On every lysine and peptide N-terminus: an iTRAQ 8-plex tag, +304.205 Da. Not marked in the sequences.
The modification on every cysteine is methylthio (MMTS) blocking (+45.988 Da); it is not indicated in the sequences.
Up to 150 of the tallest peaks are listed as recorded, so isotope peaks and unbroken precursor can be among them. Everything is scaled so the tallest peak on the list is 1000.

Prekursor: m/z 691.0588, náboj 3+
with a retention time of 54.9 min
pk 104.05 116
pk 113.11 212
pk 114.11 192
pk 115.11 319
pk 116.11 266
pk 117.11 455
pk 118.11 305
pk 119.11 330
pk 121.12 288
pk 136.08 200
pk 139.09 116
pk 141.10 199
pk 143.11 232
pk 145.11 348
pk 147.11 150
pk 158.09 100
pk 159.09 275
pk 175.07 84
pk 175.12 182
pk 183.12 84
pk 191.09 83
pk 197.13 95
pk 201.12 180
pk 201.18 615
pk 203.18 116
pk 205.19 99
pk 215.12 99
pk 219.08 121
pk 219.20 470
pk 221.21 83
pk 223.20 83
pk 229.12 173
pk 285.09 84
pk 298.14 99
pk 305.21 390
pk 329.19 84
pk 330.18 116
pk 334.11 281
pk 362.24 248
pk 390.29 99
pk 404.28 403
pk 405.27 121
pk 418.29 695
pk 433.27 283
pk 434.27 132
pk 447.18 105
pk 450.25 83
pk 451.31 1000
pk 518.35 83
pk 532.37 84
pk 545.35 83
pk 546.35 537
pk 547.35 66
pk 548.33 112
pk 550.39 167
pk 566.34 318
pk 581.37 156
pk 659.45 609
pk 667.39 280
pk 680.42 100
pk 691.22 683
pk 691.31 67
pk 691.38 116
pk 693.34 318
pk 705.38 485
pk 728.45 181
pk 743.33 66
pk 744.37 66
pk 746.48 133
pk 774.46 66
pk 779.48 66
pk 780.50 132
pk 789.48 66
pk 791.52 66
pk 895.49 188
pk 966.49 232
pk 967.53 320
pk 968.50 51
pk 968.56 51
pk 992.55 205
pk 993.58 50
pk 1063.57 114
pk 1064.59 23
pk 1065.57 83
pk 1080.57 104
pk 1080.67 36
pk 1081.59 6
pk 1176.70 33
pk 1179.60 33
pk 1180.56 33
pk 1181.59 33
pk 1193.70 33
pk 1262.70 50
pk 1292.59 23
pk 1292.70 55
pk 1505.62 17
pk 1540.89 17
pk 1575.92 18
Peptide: GALLSMDALDLTDK (prob. 0.99)
Elemental formula: C76[13C]14H155N21[15N]2O29S
Error: +2.6 ppm
Cleavages seen: 11 of 13
Protein: Apoptosis-associated speck-like protein containing a CARD (PYCARD, Q9ULZ3)
Location: 42-55
Protein's organism: Homo sapiens
Observed mass: 2070.155 Da
Residues whose order the peaks leave open: M6-D7, D10-L11
Interpreted peaks:
* 104.05 = immonium M
* 113.11 = tag reporter
* 114.11 = tag reporter
* 115.11 = tag reporter
* 116.11 = tag reporter
* 117.11 = tag reporter
* 118.11 = tag reporter
* 119.11 = tag reporter
* 121.12 = tag reporter
* 334.11 = internal-SMD
* 362.24 = b(1)
* 405.27 = a(2)
* 433.27 = b(2)
* 451.31 = y(1)
* 518.35 = a(3)
* 546.35 = b(3)
* 547.35 = b(3) iso1
* 548.33 = y(2)-H2O
* 566.34 = y(2)
* 659.45 = b(4)
* 667.39 = y(3)
* 728.45 = b(5)-H2O
* 746.48 = b(5)
* 895.49 = y(5)
* 992.55 = b(7)
* 1063.57 = b(8)

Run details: Sample from Homo sapiens. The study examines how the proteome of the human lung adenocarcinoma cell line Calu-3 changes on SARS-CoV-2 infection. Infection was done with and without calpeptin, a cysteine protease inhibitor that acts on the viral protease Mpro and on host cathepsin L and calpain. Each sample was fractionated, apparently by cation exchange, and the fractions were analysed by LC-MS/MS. Conditions of this sample: strain: Calu-3; material: cells. Protease used: trypsin. Source instrument: TripleTOF 5600.